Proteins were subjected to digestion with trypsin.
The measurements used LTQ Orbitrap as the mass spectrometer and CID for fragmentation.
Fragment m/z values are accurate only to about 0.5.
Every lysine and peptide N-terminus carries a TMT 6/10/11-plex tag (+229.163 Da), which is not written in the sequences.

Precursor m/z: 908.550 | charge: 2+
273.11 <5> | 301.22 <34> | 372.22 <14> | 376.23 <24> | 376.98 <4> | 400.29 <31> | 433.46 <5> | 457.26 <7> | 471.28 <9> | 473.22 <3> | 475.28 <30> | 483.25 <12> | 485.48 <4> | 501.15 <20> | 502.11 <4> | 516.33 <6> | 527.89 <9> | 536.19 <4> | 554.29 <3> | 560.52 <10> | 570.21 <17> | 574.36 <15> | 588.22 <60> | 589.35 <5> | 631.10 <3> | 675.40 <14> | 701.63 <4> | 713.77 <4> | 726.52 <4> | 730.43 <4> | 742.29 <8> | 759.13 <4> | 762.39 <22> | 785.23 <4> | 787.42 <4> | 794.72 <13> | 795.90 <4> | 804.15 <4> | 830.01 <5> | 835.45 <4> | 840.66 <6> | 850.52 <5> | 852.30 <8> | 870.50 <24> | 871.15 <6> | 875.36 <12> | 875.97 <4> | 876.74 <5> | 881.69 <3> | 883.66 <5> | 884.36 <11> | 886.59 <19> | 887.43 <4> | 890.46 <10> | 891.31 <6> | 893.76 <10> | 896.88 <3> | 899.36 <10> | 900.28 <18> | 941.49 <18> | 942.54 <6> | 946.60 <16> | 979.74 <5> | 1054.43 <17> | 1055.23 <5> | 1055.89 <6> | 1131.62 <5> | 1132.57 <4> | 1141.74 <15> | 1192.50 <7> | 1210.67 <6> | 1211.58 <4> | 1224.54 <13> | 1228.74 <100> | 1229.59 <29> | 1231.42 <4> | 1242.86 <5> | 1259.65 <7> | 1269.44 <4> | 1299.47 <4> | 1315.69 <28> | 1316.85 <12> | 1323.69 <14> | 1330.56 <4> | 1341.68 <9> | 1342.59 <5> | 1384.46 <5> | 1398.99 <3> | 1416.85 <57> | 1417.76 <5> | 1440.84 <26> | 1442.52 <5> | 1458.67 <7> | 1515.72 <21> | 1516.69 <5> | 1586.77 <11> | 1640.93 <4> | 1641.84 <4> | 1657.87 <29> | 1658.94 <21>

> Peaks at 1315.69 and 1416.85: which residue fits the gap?
Spacing 101.16 -> threonine (T), residue mass 101.05.

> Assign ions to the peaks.
ion	m/z
y1+	376.23
y2+	475.28
y3+	574.36
y4+	675.40
y5+	762.39
y6+	875.36
y7+	946.60
y9+	1131.62
y10+	1228.74
y11+	1315.69
y12+	1416.85
y13+	1515.72
b1+	301.22
b2+	400.29
b3+	501.15
b4+	588.22
b6+	742.29
b7+	870.50
b8+	941.49
b9+	1054.43
b10+	1141.74
b12+	1341.68
b13+	1440.84
y2-H2O+	457.26
y10-H2O+	1210.67
b3-H2O+	483.25
b4-H2O+	570.21
b7-H2O+	852.30
b11-H2O+	1224.54
b12-H2O+	1323.69
a1+	273.11
a2+	372.22
a3+	473.22
a4+	560.52
precursor-H2O++	899.36
b3+ iso1	502.11
b4+ iso1	589.35
b8+ iso1	942.54
b9+ iso1	1055.23
y9+ iso1	1132.57
y10-H2O+ iso1	1211.58
y10+ iso1	1229.59
y11+ iso1	1316.85
b12+ iso1	1342.59
y12+ iso1	1417.76
y13+ iso1	1516.69

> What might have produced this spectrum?
  AVTSPGQALSTVVK 0.99